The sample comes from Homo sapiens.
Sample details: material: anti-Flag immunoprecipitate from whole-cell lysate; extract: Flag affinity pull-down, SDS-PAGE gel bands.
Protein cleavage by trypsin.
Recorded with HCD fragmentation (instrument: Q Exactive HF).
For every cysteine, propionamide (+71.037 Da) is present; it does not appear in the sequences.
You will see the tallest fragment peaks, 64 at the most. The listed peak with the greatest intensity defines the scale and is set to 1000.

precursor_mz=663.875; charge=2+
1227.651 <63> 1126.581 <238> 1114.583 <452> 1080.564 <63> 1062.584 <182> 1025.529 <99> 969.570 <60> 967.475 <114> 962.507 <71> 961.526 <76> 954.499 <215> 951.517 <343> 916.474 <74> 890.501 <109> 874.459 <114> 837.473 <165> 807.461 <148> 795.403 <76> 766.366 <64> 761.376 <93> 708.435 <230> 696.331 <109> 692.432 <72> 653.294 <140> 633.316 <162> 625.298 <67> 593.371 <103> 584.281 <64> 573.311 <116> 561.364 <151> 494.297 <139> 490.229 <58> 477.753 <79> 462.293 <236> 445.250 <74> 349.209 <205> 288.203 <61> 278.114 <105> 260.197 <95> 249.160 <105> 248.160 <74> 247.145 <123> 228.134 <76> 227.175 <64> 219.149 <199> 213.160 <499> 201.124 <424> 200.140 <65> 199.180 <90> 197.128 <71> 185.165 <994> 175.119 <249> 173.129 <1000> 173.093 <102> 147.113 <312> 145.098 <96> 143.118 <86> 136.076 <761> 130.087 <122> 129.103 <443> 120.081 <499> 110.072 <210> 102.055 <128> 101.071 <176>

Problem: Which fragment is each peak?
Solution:
a2: 185.165
imm. Y: 136.076
imm. F: 120.081
b2: 213.160
y9: 1114.583
y1-H2O: 129.103
y8: 951.517
y1: 147.113
y4: 462.293
y6: 708.435
y3: 349.209
int(FV-CO): 219.149
y7: 837.473
y5: 561.364
imm. E: 102.055
int(FV): 247.145
y1-NH3: 130.087
int(YN): 278.114
y2: 248.160
y10: 1227.651
int(NEFV): 490.229

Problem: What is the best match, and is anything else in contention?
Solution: VLYNEFVLTTK (very strong, 99%)

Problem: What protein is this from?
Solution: ATP-dependent RNA helicase DHX15 (DHX15, O43143), residues 734 to 744.

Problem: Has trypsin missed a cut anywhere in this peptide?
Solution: There are none.

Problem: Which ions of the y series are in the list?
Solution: y1, y2, y3, y4, y5, y6, y7, y8, y9 and y10.

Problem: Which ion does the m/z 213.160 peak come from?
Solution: The ion observed at m/z 213.160 is b2. It represents the first 2 residues (VL), charge 1+.